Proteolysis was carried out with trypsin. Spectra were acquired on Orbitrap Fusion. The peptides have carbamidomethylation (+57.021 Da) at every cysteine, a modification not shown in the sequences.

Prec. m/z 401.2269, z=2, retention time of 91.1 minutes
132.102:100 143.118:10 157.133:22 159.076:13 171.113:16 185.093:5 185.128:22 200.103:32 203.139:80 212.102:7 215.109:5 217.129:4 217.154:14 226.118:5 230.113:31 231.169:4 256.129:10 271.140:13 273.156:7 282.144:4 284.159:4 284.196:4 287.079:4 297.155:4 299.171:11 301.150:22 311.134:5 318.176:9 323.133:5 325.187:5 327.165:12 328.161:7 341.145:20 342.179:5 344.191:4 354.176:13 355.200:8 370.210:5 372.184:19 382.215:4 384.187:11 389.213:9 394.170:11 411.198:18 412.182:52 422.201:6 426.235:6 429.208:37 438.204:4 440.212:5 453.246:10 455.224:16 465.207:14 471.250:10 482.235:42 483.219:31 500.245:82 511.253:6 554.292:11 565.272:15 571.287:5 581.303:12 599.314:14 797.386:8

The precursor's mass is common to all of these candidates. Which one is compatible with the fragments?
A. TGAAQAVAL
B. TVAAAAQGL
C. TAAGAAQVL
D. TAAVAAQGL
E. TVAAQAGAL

Answer: A
Matched b and y ions by option: 8 for A, 1 for B, 5 for C, 1 for D and 4 for E.

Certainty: firm
Matched peaks:
- 132.10: y(1)
- 143.12: internal AV-CO
- 159.08: b(2)
- 171.11: internal AV
- 185.13: y(2)-H2O
- 200.10: internal AQ
- 203.14: y(2)
- 212.10: b(3)-H2O
- 230.11: b(3)
- 271.14: internal AAQ
- 273.16: a(4)
- 284.20: y(3)-H2O
- 299.17: internal QAV
- 301.15: b(4)
- 328.16: internal GAAQ
- 342.18: internal AAQA
- 370.21: internal AQAV
- 411.20: b(5)-H2O
- 412.18: b(5)-NH3
- 429.21: b(5)
- 482.24: b(6)-H2O
- 483.22: b(6)-NH3
- 500.25: b(6)
- 581.30: b(7)-H2O
- 599.31: b(7)